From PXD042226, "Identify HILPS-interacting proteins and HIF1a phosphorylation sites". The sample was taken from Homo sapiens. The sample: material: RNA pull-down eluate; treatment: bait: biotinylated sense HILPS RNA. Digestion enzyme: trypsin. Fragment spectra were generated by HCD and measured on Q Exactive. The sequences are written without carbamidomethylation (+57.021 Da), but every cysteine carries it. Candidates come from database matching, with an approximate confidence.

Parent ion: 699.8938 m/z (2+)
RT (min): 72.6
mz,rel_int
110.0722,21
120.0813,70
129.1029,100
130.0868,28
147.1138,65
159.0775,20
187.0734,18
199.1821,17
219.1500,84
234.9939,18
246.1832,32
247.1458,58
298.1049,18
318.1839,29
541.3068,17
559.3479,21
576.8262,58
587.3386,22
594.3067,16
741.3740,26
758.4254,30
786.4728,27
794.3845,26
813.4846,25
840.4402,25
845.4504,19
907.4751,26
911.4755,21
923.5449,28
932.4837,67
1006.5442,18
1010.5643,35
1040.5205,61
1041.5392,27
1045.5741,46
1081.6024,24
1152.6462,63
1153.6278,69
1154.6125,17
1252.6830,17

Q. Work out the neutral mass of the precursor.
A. 1397.773 Da, from (m/z − 1.00728) × 2.

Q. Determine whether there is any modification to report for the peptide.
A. No modification to report.

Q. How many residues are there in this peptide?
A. Its length is 13 residues.

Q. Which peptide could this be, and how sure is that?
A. FVAASHQVAELVK [0.99]

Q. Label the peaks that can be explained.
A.
147.1138,y(1)
246.1832,y(2)
559.3479,y(5)
786.4728,y(7)
923.5449,y(8)
1010.5643,y(9)
1081.6024,y(10)
541.3068,y(10)^2+
1152.6462,y(11)
576.8262,y(11)^2+
247.1458,b(2)
318.1839,b(3)
741.3740,b(7)
840.4402,b(8)
911.4755,b(9)
1040.5205,b(10)
1252.6830,b(12)
129.1029,y(1)-H2O
130.0868,y(1)-NH3
219.1500,a(2)
159.0775,int(AS)
110.0722,Imm-H
120.0813,Imm-F

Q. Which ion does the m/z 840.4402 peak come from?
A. m/z 840.4402 is b(8): the first 8 residues (FVAASHQV), charge 1+.

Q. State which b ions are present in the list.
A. b2, b3, b7, b8, b9, b10 and b12.